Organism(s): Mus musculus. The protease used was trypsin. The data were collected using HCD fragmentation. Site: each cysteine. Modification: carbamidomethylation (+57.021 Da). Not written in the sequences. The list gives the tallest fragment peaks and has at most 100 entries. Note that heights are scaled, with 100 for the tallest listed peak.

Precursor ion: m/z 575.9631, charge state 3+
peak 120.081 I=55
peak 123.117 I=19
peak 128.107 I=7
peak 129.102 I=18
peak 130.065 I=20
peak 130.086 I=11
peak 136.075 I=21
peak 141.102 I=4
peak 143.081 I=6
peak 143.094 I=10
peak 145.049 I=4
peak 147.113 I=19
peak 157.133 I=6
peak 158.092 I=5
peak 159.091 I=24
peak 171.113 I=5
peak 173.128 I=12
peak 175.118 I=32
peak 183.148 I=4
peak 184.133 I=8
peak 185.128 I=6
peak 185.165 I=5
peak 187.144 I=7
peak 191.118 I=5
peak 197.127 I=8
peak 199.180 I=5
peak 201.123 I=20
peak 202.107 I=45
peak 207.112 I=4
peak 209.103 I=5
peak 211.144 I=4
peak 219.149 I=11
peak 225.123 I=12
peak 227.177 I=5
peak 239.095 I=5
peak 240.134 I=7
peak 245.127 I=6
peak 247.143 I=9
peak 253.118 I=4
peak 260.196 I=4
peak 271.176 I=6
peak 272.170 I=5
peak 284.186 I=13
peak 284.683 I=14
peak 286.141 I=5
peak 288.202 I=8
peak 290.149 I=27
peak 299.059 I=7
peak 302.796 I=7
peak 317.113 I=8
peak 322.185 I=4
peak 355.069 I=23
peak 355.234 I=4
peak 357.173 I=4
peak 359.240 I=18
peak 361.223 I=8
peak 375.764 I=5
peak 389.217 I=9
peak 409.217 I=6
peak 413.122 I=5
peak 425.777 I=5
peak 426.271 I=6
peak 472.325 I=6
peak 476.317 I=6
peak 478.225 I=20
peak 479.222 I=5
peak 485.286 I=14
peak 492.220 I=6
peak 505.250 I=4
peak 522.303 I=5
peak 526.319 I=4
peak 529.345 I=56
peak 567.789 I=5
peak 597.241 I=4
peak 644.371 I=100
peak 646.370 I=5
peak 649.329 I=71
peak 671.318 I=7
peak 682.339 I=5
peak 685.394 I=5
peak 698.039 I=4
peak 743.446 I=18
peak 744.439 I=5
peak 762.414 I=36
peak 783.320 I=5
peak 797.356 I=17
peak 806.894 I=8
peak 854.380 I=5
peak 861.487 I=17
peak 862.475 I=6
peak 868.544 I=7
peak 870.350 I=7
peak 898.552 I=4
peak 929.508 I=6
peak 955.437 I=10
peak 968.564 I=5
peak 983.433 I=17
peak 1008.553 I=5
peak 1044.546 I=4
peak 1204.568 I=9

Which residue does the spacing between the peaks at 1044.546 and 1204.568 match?
Between the peaks lies a gap of 160.022, matching cysteine (C) with carbamidomethylation, for which the residue mass is 160.031.

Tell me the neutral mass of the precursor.
Neutral mass = 3 × (m/z − 1.00728) = 1724.867 Da.

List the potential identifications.
LSLAHCDWVDGLALR
Estimated probability: 99%

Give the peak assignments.
y1-NH3	158.092
Imm-W	159.091
a2	173.128
y1	175.118
b2	201.123
y2-NH3	271.176
internal-DGL	286.141
y2	288.202
internal-LAH	322.185
internal-GLAL	355.234
y3	359.240
internal-SLAH	409.217
internal-HCD	413.122
y4	472.325
b8(2+)	492.220
b5	522.303
y5	529.345
y6	644.371
y11(2+)	671.318
b6	682.339
y7	743.446
b7	797.356
y14(2+)	806.894
y8	929.508
a8	955.437
b8	983.433
y9	1044.546
y10	1204.568

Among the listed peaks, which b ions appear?
b2, b5, b6, b7 and b8.

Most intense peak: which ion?
The m/z 644.371 peak is y6, meaning the last 6 residues (DGLALR), charge 1+.

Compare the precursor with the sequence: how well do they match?
The theoretical value, m/z 575.9629, yields a relative error of +0.4 ppm.

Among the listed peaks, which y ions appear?
y1, y2, y3, y4, y5, y6, y7, y8, y9, y10, y11 and y14.